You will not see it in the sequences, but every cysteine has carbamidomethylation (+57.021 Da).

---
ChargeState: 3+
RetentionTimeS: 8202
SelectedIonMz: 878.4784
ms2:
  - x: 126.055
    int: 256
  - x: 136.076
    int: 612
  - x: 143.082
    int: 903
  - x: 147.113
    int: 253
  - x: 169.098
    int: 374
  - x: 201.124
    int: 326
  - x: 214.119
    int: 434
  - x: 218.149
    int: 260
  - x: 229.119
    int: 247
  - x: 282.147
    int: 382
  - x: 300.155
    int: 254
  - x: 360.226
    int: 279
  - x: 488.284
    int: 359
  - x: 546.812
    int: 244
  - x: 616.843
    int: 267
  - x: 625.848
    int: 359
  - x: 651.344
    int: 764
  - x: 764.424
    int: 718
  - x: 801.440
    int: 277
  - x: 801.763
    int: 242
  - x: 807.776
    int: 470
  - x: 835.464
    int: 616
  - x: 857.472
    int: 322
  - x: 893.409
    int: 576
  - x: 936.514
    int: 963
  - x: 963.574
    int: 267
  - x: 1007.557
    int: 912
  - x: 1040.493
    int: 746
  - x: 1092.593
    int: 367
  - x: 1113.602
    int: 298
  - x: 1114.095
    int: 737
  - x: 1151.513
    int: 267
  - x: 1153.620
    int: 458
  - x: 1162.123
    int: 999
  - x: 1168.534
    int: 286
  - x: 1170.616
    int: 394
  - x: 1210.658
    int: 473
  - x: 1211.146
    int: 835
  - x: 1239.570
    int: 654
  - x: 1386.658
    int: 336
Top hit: AAAPPPVRLFGVEGTYATALYQAAAK 99%
Chemical formula: C122H189N31O34
Mass error: +4.6 ppm
Bond coverage: 14 of 25
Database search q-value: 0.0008
From protein: ATP synthase subunit 5, mitochondrial (ATP5, P09457)
Protein's organism: Saccharomyces cerevisiae
Peak annotations:
136.076: imm. Y
143.082: b2
147.113: y1
169.098: int(AP)
201.124: y2-17
214.119: b3
218.149: y2
229.119: int(VE)
360.226: y4
488.284: y5
651.344: y6
764.424: y7
835.464: y8
936.514: y9
1007.557: y10
1113.602: y21(2+)
1114.095: y21(2+) isotope
1153.620: y22-17(2+)
1162.123: y22(2+)
1170.616: y11
1210.658: y23(2+)

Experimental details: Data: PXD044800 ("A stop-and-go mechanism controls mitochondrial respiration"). Material from Saccharomyces cerevisiae was analysed. Sample details: material: mitochondria. The sample was digested using trypsin. Instrument = Orbitrap Exploris 480.